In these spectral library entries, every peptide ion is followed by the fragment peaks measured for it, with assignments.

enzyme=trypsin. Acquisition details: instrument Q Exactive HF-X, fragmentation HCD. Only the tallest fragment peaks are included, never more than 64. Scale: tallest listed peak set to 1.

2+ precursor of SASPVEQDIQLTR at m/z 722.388
```
101.0726;0.22 immonium Q
104.0545;0.11
110.0729;0.24
129.0677;0.11
129.1040;0.11
131.0833;0.13 a_2
136.0773;0.18
147.1146;0.11
157.0989;0.13
159.0785;0.30 b_2
169.1357;0.29
175.1212;0.16 y_1
184.1104;0.14
185.0945;0.16
197.1309;0.23
205.1032;0.09
209.1065;0.09
212.1055;0.12
216.1007;0.19
226.1573;0.11
230.1164;0.36
233.1349;0.12
244.1686;0.62
246.1111;0.11 b_3
266.1525;0.09
267.1485;0.20
276.1702;0.13 y_2
285.1591;0.09
315.2101;0.20
326.1756;0.12 internal PVE
389.2556;0.10 y_3
401.2206;0.10
430.2351;0.20
517.3167;0.16 y_4
541.2731;0.15
558.2955;0.22
559.2915;0.14
599.8317;1.00 y_10(2+)
630.4035;0.14 y_5
634.3448;0.12 y_11-H2O(2+)
643.3486;0.24 y_11(2+)
671.3814;0.34
677.3727;0.12
689.4043;0.10
705.3732;0.11
742.4178;0.41
745.4279;0.20 y_6
751.3856;0.12
790.4557;0.16
853.4479;0.11
870.4591;0.13
873.4904;0.32 y_7
901.9718;0.10
930.4922;0.10
957.5120;0.17
958.5110;0.22
970.9617;0.09
1002.5331;0.59 y_8
1028.5492;0.10
1029.5514;0.11
1101.6029;0.16 y_9
1130.5991;0.12
1198.6564;0.26 y_10
1293.6609;0.12
```
Certainty: 99%

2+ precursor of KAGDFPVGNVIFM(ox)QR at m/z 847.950
```
120.0826;0.08 immonium F
129.1040;0.37
147.1147;0.05
169.1356;0.03
175.1215;0.09 y_1
200.1419;0.07 b_2
231.1524;0.04
244.0962;0.05 internal AGD
257.1645;0.06 b_3
286.1542;0.03 y_2-NH3
303.1813;0.04 y_2
310.1805;0.06
326.1863;0.19
354.1815;0.13 b_4-H2O
355.1693;0.04 b_4-NH3
363.1715;0.06
372.1920;0.39 b_4
391.1659;0.05 internal AGDF
400.1663;0.05
450.2189;0.05 y_3
491.2665;0.14 a_5
501.2524;0.07 b_5-H2O
502.2450;0.04
519.2625;0.38 b_5
533.2921;0.05 y_4-CH4SO
588.8192;0.07 y_10(2+)
597.2889;0.10 y_4
616.3199;0.04 b_6
646.3796;0.04 y_5-CH4SO
662.3553;0.07 y_11(2+)
687.3978;0.03
710.3748;0.09 y_5
715.3878;0.09 b_7
718.3795;0.04
733.4008;0.04
807.4398;0.07
809.4442;0.04 y_6
815.9494;0.77 p-CH4SO(2+)
816.4501;1.00 p-CH4SO(2+) M+1
830.4742;0.04
838.9451;0.06 p-H2O(2+)
839.4390;0.13 p-NH3(2+)
916.5107;0.09 y_8-CH4SO
923.4842;0.04 y_7
947.4326;0.05
963.4302;0.10
980.5093;0.16 y_8
985.5219;0.04 b_10
1017.0873;0.04
1076.5159;0.05
1079.5751;0.07 y_9
1098.6080;0.03 b_11
1099.6095;0.04 b_11 M+1
1112.6353;0.31 y_10-CH4SO
1176.6339;0.44 y_10
1207.5586;0.04
1259.7042;0.09 y_11-CH4SO
1323.7021;0.14 y_11
1431.7700;0.03
1432.7522;0.03
1465.7759;0.04
1495.7632;0.04 y_13
1496.7507;0.04
1567.7811;0.03
```
Certainty: 99%

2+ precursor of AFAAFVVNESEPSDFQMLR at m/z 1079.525
```
120.0825;0.13 immonium F
129.1041;0.09
133.0875;0.12
175.1210;0.16 y_1
191.1195;0.07 a_2
219.1154;0.21 b_2
244.1691;0.06
245.1320;0.05
288.2074;0.06 y_2
290.1531;0.48 b_3
300.9384;0.13
318.1856;0.12 internal AFV
327.2068;0.07
333.1968;0.06 a_4
359.2462;0.05
361.1903;0.39 b_4
389.2212;0.14 internal AAFV
392.2012;0.08
415.2404;0.11
419.2505;0.07 y_3
432.2657;0.05
437.2215;0.07 internal FAAF
456.2132;0.07
460.2594;0.23 internal FVVN
463.2383;0.10
480.2656;0.19 a_5
488.2894;0.06
491.2677;0.06
508.2599;0.34 b_5
536.2946;0.09
547.3105;0.07 y_4
559.3336;0.09
562.3118;0.13
579.3359;0.14 a_6
607.3318;0.37 b_6
619.2800;0.08
635.3641;0.06
668.4534;0.17
694.3802;0.23 y_5
706.4083;0.10 b_7
863.3502;0.07
944.0223;0.09
949.4829;0.10 b_9
993.4948;1.00 y_8
1022.6298;0.43
1023.6298;0.51
1070.0652;0.14
1071.0504;0.05
1116.4952;0.06
1122.5331;0.16 y_9
1134.4991;0.07
1135.4828;0.06
1209.5721;0.45 y_10
1293.7727;0.06
1294.7843;0.10
1338.6122;0.20 y_11
1409.8165;0.08
1435.6284;0.07 y_12-NH3
1452.6603;0.51 y_12
1538.8593;0.06
1551.7305;0.47 y_13
1650.8029;0.18 y_14
1701.9249;0.07
1797.8685;0.05 y_15
```
Certainty: 90%

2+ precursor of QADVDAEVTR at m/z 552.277
```
100.4915;0.02
101.0727;0.05 a_1
127.0880;0.01
154.0996;0.11
155.0835;0.11
169.0989;0.02
172.1099;0.15 a_2
175.1213;0.08 y_1
182.0947;0.13 b_2-H2O
183.0789;0.09 b_2-NH3
187.0738;0.02 internal AD
187.1102;0.13 internal DV-CO
200.1055;0.08 b_2
215.1058;0.05 internal DV
217.2588;0.01
225.1369;0.01
235.0771;0.01
259.1440;0.03 y_2-NH3
270.1105;0.01
276.1704;0.09 y_2
297.1233;0.11 b_3-H2O
298.1059;0.12 b_3-NH3
300.9351;0.03
315.1340;0.06 b_3
316.1173;0.01 internal DAE
330.1330;0.04 internal DVD
351.1706;0.02
358.2121;0.01 y_3-NH3
368.1973;0.03
369.1809;0.20
375.2397;0.17 y_3
375.2941;0.01
395.2099;0.01 y_7(2+)
396.1933;0.04 b_4-H2O
397.1761;0.06 b_4-NH3
417.0977;0.02
486.2730;0.01 y_4-H2O
494.1960;0.01
504.2834;0.14 y_4
511.2220;0.08 b_5-H2O
512.2060;0.06 b_5-NH3
534.2644;0.03
543.2715;1.00 p-H2O(2+)
575.2162;0.01
575.3218;0.42 y_5
583.2463;0.02 b_6-NH3
672.3362;0.03 y_6-H2O
673.3303;0.03
684.3845;0.02
685.3702;0.02
690.3501;0.75 y_6
690.4907;0.01
700.3362;0.02
711.3005;0.02 b_7-H2O
789.4188;0.15 y_7
799.4153;0.02
904.4474;0.37 y_8
904.6507;0.01
975.4853;0.08 y_9
975.6918;0.01
```
Certainty: 99%

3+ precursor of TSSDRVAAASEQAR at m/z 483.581
```
110.0731;0.11
115.0884;0.08
116.0725;0.14
129.1042;0.25
136.0639;0.24
136.0776;0.53
143.0837;0.16
147.0785;0.27
147.1146;0.06
155.0833;0.07
161.0942;0.37 a_2
171.0792;0.08 b_2-H2O
175.1214;0.12 y_1
181.0994;0.26
189.0901;0.25 b_2
197.1064;0.12
214.1333;0.15
217.2009;0.09
264.9124;0.19
275.1054;0.11
282.9218;0.21
292.1335;0.16
300.9290;0.25
312.9336;0.09
315.1737;0.08
335.1475;0.17
338.1718;0.10
339.6614;0.08
353.6888;0.06
374.2205;0.15 y_3
374.6923;0.21
390.1752;0.08
395.2102;0.08
396.2195;0.07
410.2173;0.22
417.5442;0.13
438.7236;0.15
503.2599;0.13 y_4
529.7955;0.15 y_10(2+)
547.2608;0.07 b_5
567.2607;0.12
582.2956;0.12
587.3120;0.10 y_11(2+)
590.2996;0.30 y_5
611.3337;0.25
621.8192;0.09 y_12-H2O(2+)
630.8267;1.00 y_12(2+)
649.3239;0.06
651.3318;0.27
656.3339;0.11
661.3351;0.18 y_6
665.3416;0.08 y_13-H2O(2+)
669.2863;0.09
674.3439;0.53 y_13(2+)
675.3339;0.49
678.3136;0.16
679.3333;0.10
732.3690;0.11 y_7
733.3818;0.07
752.3671;0.14
779.3426;0.07
788.3918;0.07 b_8
819.4185;0.20
820.4118;0.09
```
Certainty: 99%

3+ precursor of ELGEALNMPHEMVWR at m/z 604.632
```
102.0566;0.13 a_1
103.0408;0.05
109.2750;0.04
120.0825;0.47
136.0774;0.09
141.0675;0.07
147.1146;0.04
155.1199;0.07
157.1356;0.05
159.0786;0.07
170.0469;0.07
170.0942;0.04
171.1149;0.04
171.1513;0.05
175.1211;0.10 y_1
183.1152;0.12
185.1311;0.04
187.0737;0.41
197.1310;0.25
200.1419;0.90
215.1082;0.05
215.1417;0.53 a_2
218.0991;0.05
225.1262;0.20 b_2-H2O
228.1371;0.51
233.1678;0.04
235.1232;0.05
243.1362;0.07 b_2
254.1532;0.04
258.1117;0.22 internal GEA
262.1453;0.05
267.1190;0.06
267.1528;0.08
299.1752;0.16 internal ALN
316.1702;0.05
357.1944;0.05
361.2059;0.08 y_2
374.2188;0.04
375.2070;0.36
411.1929;0.08 b_4-H2O
429.2130;0.16 y_6(2+)
473.2888;0.18
477.7403;0.37 y_7(2+)
483.2509;0.05
531.3206;0.11
543.2613;0.08 y_8(2+)
553.7935;0.06
588.3180;0.15
591.3141;0.09 y_4
600.2825;0.13 y_9(2+)
644.4069;0.04
656.8253;0.13 y_10(2+)
689.3662;0.45
692.3455;0.16 y_11(2+)
720.3588;0.11 y_5
776.8639;0.04 y_13-NH3(2+)
785.3791;0.12 y_13(2+)
836.4361;0.82
857.4196;0.07 y_6
954.4728;0.61 y_7
983.5061;1.00
1085.5172;0.08 y_8
1106.5751;0.08
1199.5602;0.09 y_9
```
Certainty: 99%